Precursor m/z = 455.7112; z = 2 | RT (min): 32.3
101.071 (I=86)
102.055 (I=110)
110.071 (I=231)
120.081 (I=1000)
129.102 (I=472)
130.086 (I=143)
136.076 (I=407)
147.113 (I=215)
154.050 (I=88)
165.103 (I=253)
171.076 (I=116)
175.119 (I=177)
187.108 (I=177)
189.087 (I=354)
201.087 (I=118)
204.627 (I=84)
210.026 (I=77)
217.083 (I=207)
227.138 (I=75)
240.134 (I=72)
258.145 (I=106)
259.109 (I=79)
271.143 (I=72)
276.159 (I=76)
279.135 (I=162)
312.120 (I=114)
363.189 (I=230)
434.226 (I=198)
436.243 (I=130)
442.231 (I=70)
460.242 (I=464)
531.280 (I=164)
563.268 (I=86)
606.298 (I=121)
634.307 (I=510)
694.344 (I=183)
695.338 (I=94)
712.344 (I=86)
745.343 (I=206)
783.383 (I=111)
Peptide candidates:
#1 SEYAPSEK | high, 99%
Formula: C39H59N9O16; Theoretical neutral mass: 909.4080 Da; Precursor error: -0.1 ppm; Intensity explained: 41%; Bond coverage: 6 of 7; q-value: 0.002; Source protein: Phytanoyl-CoA dioxygenase, peroxisomal (PHYH, O14832); Protein positions: 109-116; Protein's organism: Homo sapiens
Labelled peaks: 129.102 [y1-H2O]; 460.242 [y4]; 136.076 [imm(Y)]; 189.087 [a2]; 363.189 [y3]; 147.113 [y1]; 217.083 [b2]; 694.344 [y6]; 531.280 [y5]; 130.086 [y1-NH3]; 102.055 [imm(E)]; 258.145 [y2-H2O]; 276.159 [y2]; 442.231 [y4-H2O]

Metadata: Derived from Homo sapiens. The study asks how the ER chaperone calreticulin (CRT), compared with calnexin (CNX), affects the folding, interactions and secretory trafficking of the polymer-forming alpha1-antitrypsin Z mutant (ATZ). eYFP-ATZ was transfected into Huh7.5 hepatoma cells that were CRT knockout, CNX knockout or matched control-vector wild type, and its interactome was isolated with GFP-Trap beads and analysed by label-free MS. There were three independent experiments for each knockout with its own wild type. Recorded for this sample: strain: Huh7.5; material: hepatoma cells; treatment: transfected with eYFP-ATZ; extract: GFP-Trap pull-down of eYFP-ATZ. Digestion of the proteins employed trypsin. Precursor fragmentation: HCD.